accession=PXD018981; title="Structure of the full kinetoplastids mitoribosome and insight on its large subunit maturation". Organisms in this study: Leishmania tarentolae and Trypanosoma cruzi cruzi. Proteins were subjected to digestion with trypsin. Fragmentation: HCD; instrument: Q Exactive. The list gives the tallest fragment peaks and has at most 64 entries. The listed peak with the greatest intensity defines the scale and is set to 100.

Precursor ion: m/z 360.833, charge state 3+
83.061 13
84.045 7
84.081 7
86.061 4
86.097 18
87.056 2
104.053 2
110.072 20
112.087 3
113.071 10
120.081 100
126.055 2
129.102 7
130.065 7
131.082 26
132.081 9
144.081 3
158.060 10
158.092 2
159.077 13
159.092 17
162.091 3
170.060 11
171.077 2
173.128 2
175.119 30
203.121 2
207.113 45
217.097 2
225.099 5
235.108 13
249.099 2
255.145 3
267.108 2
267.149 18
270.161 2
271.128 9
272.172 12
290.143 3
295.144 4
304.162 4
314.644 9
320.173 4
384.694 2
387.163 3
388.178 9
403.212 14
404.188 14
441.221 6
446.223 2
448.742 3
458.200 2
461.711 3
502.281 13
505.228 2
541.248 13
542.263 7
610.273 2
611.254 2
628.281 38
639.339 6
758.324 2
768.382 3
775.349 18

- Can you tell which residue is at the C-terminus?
  R, that is, arginine.

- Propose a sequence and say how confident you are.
  * ASFFSHNDR - 0.99

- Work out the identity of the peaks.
  175.119 y_1; 290.143 y_2; 404.188 y_3; 541.248 y_4; 271.128 y_4^2; 628.281 y_5; 314.644 y_5^2; 775.349 y_6; 388.178 y_6^2; 461.711 y_7^2; 505.228 y_8^2; 159.077 b_2; 158.092 y_1-17; 387.163 y_3-17; 610.273 y_5-18; 611.254 y_5-17; 758.324 y_6-17; 131.082 a_2; 207.113 SF-28 internal; 217.097 SF-18 internal; 225.099 SH internal; 235.108 SF internal; 267.149 FF-28 internal; 295.144 FF internal; 87.056 imm N; 110.072 imm H; 112.087 imm R-17; 120.081 imm F
Likely interfering peptide: WKEHVMPR/3 at m/z 361.52, with 272.172 y_2; 403.212 y_3; 502.281 y_4; 639.339 y_5; 768.382 y_6